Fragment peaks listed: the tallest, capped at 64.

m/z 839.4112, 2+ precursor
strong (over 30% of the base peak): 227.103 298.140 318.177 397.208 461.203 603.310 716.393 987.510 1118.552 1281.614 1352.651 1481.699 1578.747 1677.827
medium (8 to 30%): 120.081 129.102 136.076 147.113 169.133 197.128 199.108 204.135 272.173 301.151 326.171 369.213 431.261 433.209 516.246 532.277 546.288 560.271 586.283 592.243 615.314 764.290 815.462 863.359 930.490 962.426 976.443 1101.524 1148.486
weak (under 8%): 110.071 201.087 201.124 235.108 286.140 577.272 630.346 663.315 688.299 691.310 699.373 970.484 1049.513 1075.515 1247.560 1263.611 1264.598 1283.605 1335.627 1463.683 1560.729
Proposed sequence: VPEAYMGDVIGDINGK
Confidence in the match: 99%
Lower-ranked matches: none
Modified residues: none
Error: -0.1 ppm
Share of listed intensity explained: 86%
Cleavages seen: 15 of 15
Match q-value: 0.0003
Measured neutral mass: 1676.808 Da
Order taken from the database: none
Peak identities: y1-H2O at 129.102 | Y immonium at 136.076 | y1 at 147.113 | a2 at 169.133 | b2 at 197.128 | PE-CO internal at 199.108 | EA internal at 201.087 | y2 at 204.135 | PE internal at 227.103 | AY internal at 235.108 | IGD internal at 286.140 | PEA internal at 298.140 | y3-NH3 at 301.151 | y3 at 318.177 | b3 at 326.171 | a4 at 369.213 | b4 at 397.208 | y4 at 431.261 | PEAY internal at 461.203 | a5 at 532.277 | y5 at 546.288 | b5 at 560.271 | y6-NH3 at 586.283 | PEAYM internal at 592.243 | y6 at 603.310 | a6 at 663.315 | b6 at 691.310 | y7-NH3 at 699.373 | y7 at 716.393 | y8 at 815.462 | b8 at 863.359 | y9 at 930.490 | b9 at 962.426 | y10-NH3 at 970.484 | y10 at 987.510 | b10 at 1075.515 | y11-NH3 at 1101.524 | y11 at 1118.552 | b12 at 1247.560 | y12-H2O at 1263.611 | y12-NH3 at 1264.598 | y12 at 1281.614 | y13-NH3 at 1335.627 | y13 at 1352.651 | y14-H2O at 1463.683 | y14 at 1481.699 | y15-H2O at 1560.729 | y15 at 1578.747

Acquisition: Protease for the digest: trypsin. The instrument used was Orbitrap Exploris 480.